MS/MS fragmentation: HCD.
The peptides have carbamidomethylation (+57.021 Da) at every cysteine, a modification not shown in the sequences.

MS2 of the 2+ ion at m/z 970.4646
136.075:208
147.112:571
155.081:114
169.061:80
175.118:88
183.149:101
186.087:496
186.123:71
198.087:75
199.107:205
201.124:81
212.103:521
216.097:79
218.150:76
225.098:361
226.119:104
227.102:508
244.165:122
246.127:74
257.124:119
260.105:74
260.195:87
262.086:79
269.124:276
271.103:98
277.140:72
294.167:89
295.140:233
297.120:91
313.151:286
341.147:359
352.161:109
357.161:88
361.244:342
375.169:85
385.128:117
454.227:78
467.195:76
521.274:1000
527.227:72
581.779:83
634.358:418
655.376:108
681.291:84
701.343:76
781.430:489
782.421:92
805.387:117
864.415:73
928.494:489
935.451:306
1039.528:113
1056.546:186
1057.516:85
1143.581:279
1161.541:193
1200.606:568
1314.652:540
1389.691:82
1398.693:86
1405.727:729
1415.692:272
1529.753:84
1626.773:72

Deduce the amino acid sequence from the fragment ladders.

Given a precursor m/z of 970.4646 and a charge of 2+, the neutral mass equals 1938.915 Da.

Starting from water plus a proton (19.018), the y series reads from the C-terminus:
y1 147.112: +128.094 = K
y2 260.195: +113.083 = L/I
y3 361.244: +101.049 = T
y4 521.274: +160.030 = C(+57.02)
y5 634.358: +113.084 = L/I
y6 781.430: +147.072 = F
y7 928.494: +147.064 = F
y8 1056.546: +128.052 = Q
y9 1143.581: +87.035 = S
y10 1200.606: +57.025 = G
y11 1314.652: +114.046 = N
y12 1415.692: +101.040 = T
y13 1529.753: +114.061 = N
From the end of the y ladder to the whole peptide (MH+): 410.17 = an unresolved gap

b series (read from the N-terminus; start 1.007, a proton):
b2 186.087: +185.080 = a gap that fits A + N, or G + Q (order open)
b3 257.124: +71.037 = A

The complement of y 1529.753 lies 154.05 from b 257.124: an unresolved gap

Combined: <gap 185.080>A<gap 154.05>NTNGSQFFLCTLK. These steps give only the mass of each gap. I and L are not distinguished.

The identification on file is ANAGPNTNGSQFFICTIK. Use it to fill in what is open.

AN weighs 185.080, for the gap of 185.080.
GP weighs 154.074, for the gap of 154.05.
Its calculated mass is 1938.926 Da, and the precursor gives 1938.915.

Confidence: secure
Annotation: y1 (147.112); int. GP (155.081); b2-NH3 (169.061); b2 (186.087); int. NT-H2O (198.087); int. PN (212.103); int. NT (216.097); int. AGP (226.119); b3 (257.124); y2 (260.195); int. CT (262.086); int. GPN (269.124); int. PNT-H2O (295.140); b4-NH3 (297.120); int. PNT (313.151); int. ICT-H2O (357.161); y3 (361.244); int. ICT (375.169); y4 (521.274); y5 (634.358); y6 (781.430); y14-NH3(2+) (805.387); y7 (928.494); y8-NH3 (1039.528); y8 (1056.546); y9 (1143.581); y10 (1200.606); y11 (1314.652); y12 (1415.692); y13 (1529.753); y14 (1626.773)